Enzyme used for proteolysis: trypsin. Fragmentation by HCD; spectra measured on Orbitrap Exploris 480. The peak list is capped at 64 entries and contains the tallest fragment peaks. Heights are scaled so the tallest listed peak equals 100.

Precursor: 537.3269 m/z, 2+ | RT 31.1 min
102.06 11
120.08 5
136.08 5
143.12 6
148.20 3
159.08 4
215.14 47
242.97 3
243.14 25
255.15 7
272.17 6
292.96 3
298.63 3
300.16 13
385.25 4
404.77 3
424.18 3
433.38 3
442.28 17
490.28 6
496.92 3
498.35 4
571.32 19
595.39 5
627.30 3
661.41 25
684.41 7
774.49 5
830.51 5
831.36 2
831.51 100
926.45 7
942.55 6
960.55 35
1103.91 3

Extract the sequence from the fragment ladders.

The precursor at m/z 537.3269 with charge 2+ has a neutral mass of 1072.639 Da.

Reading the y ions from the C-terminus, with water plus a proton (19.018) as the start:
y ion 498.35: +479.33 = a stretch that the mass alone does not identify
y ion 661.41: +163.06 = Y
y ion 774.49: +113.08 = L/I
y ion 831.51: +57.02 = G
y ion 960.55: +129.04 = E
Last y ion to whole peptide (MH+): 113.10 = L/I

From a start of one proton (1.007), the b ions read from the N-terminal end:
b2 243.14: +242.13 = a gap that fits E + L/I, or K + N (order open)
b3 300.16: +57.02 = G
b ion 942.55: +642.39 = a stretch that the mass alone does not identify
From the last b ion up to MH+ less water: 113.09 = L/I

b 942.55 plus y 498.35 differs from the neutral mass plus two protons by 366.25 = a stretch that the mass alone does not identify

From these steps alone: LEGLY{366.25}L. Mass does not tell L from I, so L stands for either.

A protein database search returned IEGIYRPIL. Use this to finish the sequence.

Gap 366.25 -> RPI (366.238)
The whole peptide comes to 1072.628 Da, against 1072.639 measured.

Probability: 99%
Peak annotations:
immonium E	102.06
immonium Y	136.08
a2	215.14
b2	243.14
b3	300.16
int. GIYR	490.28
y4	498.35
y5	661.41
y6	774.49
y7	831.51
b8	942.55
y8	960.55